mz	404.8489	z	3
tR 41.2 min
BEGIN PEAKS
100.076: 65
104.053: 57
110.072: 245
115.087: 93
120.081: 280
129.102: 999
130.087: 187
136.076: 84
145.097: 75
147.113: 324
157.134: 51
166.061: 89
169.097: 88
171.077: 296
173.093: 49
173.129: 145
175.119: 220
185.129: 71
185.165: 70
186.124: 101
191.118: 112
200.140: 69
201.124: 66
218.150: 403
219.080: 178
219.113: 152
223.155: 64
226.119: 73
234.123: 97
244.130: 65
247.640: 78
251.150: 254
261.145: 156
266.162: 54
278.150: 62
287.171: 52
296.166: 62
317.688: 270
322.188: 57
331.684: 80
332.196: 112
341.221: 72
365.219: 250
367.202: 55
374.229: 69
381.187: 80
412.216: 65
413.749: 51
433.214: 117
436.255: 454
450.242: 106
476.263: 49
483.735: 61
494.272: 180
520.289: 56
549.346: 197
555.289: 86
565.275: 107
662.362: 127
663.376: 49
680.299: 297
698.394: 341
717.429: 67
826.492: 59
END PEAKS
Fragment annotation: 175.119 y1 +R, 322.188 y2 +F, 450.242 y3 +Q, 565.275 y4 +D, 680.299 y5 +D, 433.214 y7(2+) +GK, 483.735 y8(2+) +T, 219.080 a2, 104.053 Imm-M, 120.081 Imm-F
Candidate peptides:
#1 DMTGKDDQFR [confident, 99%]
Mods: none | Molecular formula: C49H77N15O19S | Theoretical neutral mass: 1211.5241 Da | Precursor error: +0.6 ppm | Matched intensity: 16% | Bonds covered: 7 of 9 | From protein: Coatomer subunit gamma (DPMN_129937, A0A9D4JYQ5) | Protein positions: 60-69 | Residues the ladder does not order: D1-M2, G4-K5

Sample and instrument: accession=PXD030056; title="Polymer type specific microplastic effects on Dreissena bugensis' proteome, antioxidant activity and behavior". The sample was taken from Dreissena rostriformis bugensis. Conditions of this sample: material: digestive gland. Peptides were generated by digestion with trypsin. Spectra from Q Exactive HF-X.